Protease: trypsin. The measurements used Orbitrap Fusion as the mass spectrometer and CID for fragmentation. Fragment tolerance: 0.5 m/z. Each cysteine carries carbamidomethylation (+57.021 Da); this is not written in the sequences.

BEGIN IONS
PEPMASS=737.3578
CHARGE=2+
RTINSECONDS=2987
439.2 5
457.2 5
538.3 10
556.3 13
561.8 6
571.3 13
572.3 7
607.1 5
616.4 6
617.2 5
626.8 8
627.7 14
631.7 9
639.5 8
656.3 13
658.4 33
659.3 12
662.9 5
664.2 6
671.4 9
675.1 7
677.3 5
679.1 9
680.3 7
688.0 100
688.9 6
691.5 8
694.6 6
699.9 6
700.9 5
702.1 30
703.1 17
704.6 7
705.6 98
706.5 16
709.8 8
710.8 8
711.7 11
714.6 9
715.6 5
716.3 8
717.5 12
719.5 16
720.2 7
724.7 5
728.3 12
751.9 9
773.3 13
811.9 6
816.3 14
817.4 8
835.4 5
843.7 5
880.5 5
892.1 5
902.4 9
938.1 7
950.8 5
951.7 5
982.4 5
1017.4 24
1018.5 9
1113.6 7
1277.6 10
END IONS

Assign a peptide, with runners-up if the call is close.
VPM(ox)IDEDSPLGER
Confidence: confident, 99%
Other contenders: n/a

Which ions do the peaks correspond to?
m/z 439.2: b4-H2O
m/z 571.3: y5
m/z 572.3: b5
m/z 639.5: y11^2
m/z 658.4: y6
m/z 659.3: y6 isotope
m/z 688.0: y12^2
m/z 728.3: precursor-H2O^2
m/z 773.3: y7
m/z 816.3: b7
m/z 817.4: b7 isotope
m/z 902.4: y8
m/z 982.4: b9-H2O
m/z 1017.4: y9
m/z 1018.5: y9 isotope
m/z 1277.6: y11

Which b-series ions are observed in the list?
b5 and b7.

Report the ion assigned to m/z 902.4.
The ion observed at m/z 902.4 is y8. It represents the last 8 residues (EDSPLGER), charge 1+.

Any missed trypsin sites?
Missed sites: 0.

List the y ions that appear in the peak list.
y5, y6, y7, y8, y9, y11 and y12.